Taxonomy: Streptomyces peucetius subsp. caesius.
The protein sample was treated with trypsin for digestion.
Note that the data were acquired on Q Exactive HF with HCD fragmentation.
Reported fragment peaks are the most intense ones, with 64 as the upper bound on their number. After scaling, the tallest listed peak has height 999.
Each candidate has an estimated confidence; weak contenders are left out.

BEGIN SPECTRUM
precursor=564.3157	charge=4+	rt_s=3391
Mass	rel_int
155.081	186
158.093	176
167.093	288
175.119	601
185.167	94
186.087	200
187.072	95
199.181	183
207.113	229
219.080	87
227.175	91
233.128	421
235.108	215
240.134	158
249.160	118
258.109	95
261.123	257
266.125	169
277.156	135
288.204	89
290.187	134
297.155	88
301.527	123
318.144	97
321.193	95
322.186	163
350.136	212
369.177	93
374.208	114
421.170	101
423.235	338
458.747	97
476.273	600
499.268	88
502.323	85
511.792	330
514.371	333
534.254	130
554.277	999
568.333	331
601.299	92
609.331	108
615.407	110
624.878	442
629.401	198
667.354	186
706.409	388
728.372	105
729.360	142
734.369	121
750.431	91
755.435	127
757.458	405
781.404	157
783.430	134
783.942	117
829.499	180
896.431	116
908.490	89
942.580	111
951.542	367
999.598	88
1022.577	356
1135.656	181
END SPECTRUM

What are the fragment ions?
175.119 y1 +R, 288.204 y2 +I, 514.371 y4 +LL, 629.401 y5 +D, 757.458 y6 +Q, 951.542 y7 +H[+57.0215], 476.273 y7++, 1022.577 y8 +A, 511.792 y8++, 1135.656 y9 +L, 568.333 y9++, 624.878 y10++ +L, 706.409 y11++ +Y, 158.093 y1-NH3, 240.134 b2-NH3, 601.299 b5-NH3, 728.372 b7-H2O, 729.360 b7-NH3, 155.081 int GP, 199.181 int LL-CO, 227.175 int LL, 233.128 int PY-CO, 249.160 int YL-CO, 261.123 int PY, 266.125 int AH[+57.0215], 277.156 int YL, 318.144 int GPY, 374.208 int PYL

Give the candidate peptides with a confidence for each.
QKVDFAGPYLLAH[+57.0215]QDLLIR 0.90

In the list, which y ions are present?
y1, y2, y4, y5, y6, y7, y8, y9, y10 and y11.